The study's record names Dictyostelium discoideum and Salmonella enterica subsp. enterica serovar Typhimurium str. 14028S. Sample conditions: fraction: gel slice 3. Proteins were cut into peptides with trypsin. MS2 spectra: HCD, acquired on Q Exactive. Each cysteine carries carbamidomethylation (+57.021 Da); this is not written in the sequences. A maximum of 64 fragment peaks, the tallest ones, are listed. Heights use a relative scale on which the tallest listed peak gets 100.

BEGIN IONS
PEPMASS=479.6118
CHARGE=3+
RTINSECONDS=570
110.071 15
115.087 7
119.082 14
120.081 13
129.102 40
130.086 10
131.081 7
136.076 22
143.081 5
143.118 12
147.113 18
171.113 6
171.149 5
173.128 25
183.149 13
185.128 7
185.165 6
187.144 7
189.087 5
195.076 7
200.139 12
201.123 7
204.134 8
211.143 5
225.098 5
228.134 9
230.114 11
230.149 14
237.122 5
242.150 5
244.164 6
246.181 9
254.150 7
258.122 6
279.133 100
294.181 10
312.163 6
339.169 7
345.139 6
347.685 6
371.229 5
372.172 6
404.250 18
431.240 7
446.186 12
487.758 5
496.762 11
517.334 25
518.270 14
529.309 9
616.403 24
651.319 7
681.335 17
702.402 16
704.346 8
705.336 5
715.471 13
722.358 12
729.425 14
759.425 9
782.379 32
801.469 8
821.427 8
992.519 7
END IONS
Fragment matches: y1+ 147.113, y2+ 246.181, y4+ 404.250, y5+ 517.334, y6+ 616.403, y7+ 715.471, b2+ 242.150, b6+ 651.319, b7+ 722.358, b8+ 821.427, y1-H2O+ 129.102, y1-NH3+ 130.086, b7-H2O+ 704.346, b7-NH3+ 705.336, internal-VLSA 371.229, H immonium 110.071
Best match: LQHANSAVVLSAVK
P(correct): 0.99
Mods: none | Elemental formula: C63H109N19O19 | Calculated mass: 1435.8147 Da | Mass error: -0.8 ppm | Share of listed intensity explained: 29% | Cleavages seen: 8 of 13 | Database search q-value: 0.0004 | Source protein: AP-1 complex subunit beta (ap1b1, Q54X82) | Position in protein: 247-260
Apparently also in the isolation window: TQDTPITYSHFK (3+, m/z 479.91): b2+ 230.114, y2+ 294.181, b3+ 345.139, y3+ 431.240, b4+ 446.186, y4+ 518.270, y5+ 681.335, y6+ 782.379, y8+ 992.519